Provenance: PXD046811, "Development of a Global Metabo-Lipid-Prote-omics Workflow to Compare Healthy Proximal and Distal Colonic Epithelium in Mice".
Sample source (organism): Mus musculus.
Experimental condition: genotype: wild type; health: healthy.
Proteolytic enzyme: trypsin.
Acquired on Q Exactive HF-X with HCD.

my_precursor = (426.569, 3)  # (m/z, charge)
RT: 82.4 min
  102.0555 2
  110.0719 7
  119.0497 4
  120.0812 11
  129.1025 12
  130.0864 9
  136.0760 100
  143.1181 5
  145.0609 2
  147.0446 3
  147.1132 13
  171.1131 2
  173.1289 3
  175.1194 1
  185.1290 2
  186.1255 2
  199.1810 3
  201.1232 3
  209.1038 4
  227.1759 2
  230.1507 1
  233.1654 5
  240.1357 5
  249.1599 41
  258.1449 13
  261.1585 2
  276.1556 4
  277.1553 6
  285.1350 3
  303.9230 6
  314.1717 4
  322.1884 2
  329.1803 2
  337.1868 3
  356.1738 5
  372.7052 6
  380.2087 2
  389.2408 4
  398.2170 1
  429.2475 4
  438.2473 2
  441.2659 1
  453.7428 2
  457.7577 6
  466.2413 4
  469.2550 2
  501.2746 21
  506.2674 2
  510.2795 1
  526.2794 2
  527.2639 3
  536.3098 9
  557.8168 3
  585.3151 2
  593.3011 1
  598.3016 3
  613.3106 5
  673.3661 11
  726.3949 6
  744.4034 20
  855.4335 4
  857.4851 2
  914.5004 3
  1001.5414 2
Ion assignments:
147.1132 → y1
276.1556 → y2
389.2408 → y3
536.3098 → y4
673.3661 → y5
337.1868 → y5 2+
744.4034 → y6
372.7052 → y6 2+
857.4851 → y7
429.2475 → y7 2+
457.7577 → y8 2+
1001.5414 → y9
501.2746 → y9 2+
557.8168 → y10 2+
277.1553 → b2
129.1025 → y1-H2O
130.0864 → y1-NH3
258.1449 → y2-H2O
726.3949 → y6-H2O
249.1599 → a2
143.1181 → int GI-CO
145.0609 → int SG
171.1131 → int GI
173.1289 → int LS-CO
185.1290 → int IA
201.1232 → int LS
209.1038 → int AH
233.1654 → int FL-CO
261.1585 → int FL
285.1350 → int HF
322.1884 → int IAH
329.1803 → int SGIA
356.1738 → int AHF
398.2170 → int HFL
469.2550 → int IAHF
527.2639 → int HFLE
102.0555 → immonium E
110.0719 → immonium H
120.0812 → immonium F
136.0760 → immonium Y
Plausible peptides:
  YLSGIAHFLEK | 0.99
Modifications: none; Protein: Mitochondrial-processing peptidase subunit alpha (Pmpca, Q9DC61); Location: 103-113; Taxon: Mus musculus; Order not shown by the fragments: none